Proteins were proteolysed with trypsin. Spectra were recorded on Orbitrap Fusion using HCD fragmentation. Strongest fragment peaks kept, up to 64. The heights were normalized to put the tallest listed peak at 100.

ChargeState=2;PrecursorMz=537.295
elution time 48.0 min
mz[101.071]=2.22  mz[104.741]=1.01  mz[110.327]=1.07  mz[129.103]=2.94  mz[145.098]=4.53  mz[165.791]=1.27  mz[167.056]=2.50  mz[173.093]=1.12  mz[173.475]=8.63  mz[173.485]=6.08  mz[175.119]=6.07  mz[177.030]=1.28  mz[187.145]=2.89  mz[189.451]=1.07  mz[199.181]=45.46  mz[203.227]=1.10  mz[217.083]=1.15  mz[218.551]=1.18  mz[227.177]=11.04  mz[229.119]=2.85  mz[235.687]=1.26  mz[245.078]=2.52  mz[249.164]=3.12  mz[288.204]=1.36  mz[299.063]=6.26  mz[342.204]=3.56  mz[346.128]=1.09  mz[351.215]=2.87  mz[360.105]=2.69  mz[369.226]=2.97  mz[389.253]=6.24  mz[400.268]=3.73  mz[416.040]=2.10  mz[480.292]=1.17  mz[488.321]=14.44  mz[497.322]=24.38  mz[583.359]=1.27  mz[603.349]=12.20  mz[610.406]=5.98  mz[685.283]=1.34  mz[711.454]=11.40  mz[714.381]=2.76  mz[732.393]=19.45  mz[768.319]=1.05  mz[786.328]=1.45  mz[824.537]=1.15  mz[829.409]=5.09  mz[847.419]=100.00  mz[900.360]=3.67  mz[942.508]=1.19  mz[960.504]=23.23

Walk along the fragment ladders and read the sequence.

Neutral mass 1072.575 Da (precursor m/z 537.295, 2+).

y ions in order from the C-terminus, measured from water plus a proton (19.018):
y1 175.119: +156.101 = R
y2 288.204: +113.085 = L/I
y3 389.253: +101.049 = T
y4 488.321: +99.068 = V
y5 603.349: +115.028 = D
y6 732.393: +129.044 = E
y7 847.419: +115.026 = D
y8 960.504: +113.085 = L/I
What is left from the last y ion to MH+: 113.08 = L/I

b series read N-terminus first; origin at a proton (1.007):
b2 227.177: +226.170 = maybe L/I + L/I
b3 342.204: +115.027 = D

It matches LLDEDVTLR, which is 1072.576 Da by calculation. The ladders do not distinguish L from I.

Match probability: 99%
Interpreted peaks: {"y7": 847.419, "a2": 199.181, "y8": 960.504, "y6": 732.393, "y4": 488.321, "y5": 603.349, "b2": 227.177, "y3": 389.253, "y1": 175.119, "y7-H2O": 829.409, "b3": 342.204, "int(LD)": 229.119, "y6-H2O": 714.381, "int(DED)": 360.105, "int(DE)": 245.078, "y2": 288.204, "int(DE-CO)": 217.083}
Looks chimeric with: NPQTDETITLPPRK, 3+, precursor 537.29. Ions: y3 400.268, y4 497.322, y5 610.406, b6 685.283, y6 711.454, b7 786.328, y7 824.537